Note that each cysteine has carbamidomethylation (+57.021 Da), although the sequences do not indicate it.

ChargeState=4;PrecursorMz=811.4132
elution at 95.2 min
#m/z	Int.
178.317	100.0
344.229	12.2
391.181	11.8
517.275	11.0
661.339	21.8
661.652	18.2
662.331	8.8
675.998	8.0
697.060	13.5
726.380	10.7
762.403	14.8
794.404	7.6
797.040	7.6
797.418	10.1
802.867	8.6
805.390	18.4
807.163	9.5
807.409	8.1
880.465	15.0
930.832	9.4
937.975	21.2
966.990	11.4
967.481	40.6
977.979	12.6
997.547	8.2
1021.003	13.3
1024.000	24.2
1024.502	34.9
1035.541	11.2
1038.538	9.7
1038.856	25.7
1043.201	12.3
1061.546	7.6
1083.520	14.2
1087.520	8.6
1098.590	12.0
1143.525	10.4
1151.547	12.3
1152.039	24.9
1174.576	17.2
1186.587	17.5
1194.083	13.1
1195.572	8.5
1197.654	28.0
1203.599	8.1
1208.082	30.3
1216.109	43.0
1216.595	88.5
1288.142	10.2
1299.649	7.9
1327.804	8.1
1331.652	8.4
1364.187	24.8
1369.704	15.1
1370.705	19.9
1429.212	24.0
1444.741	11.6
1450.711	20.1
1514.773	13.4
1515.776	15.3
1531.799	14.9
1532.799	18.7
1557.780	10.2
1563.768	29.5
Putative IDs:
#1 VGLGNPNVQTTVDGDKVTVTGEVATQEEKEK | 0.90
Elemental formula: C136H228N38O53
Theoretical neutral mass: 3241.6314 Da
Precursor error: -2.4 ppm
Intensity explained: 36%
Bond coverage: 13 of 30
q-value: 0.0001
Measured neutral mass: 3241.624 Da
Residues the ladder does not order: G2-G4, N5-N7, V8-T10, D13-G14, K16-G21, V23-Q26, E28-E30
Fragment matches: 344.229: c4, 517.275: z4, 662.331: y5, 807.163: parent-NH3++++, 807.409: parent-NH3++++ iso1, 880.465: z16++, 937.975: z17++, 967.481: z27+++, 997.547: c10, 1024.000: z19++, 1024.502: z19++ iso1, 1035.541: c21++, 1038.538: c30+++, 1043.201: z30+++, 1061.546: y9, 1098.590: c11, 1174.576: z10, 1197.654: c12, 1288.142: z24++, 1364.187: c27++, 1369.704: c14, 1370.705: c14 iso1, 1450.711: z27++, 1563.768: y30-NH3++

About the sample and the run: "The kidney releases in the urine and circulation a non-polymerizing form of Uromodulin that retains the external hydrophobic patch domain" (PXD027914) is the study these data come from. Experimental condition: organism: Homo sapiens; method: Orbitrap Fusion Lumos, trypsin digest, EThcD. Enzymatic digestion was performed using trypsin. Frag. method: EThcD.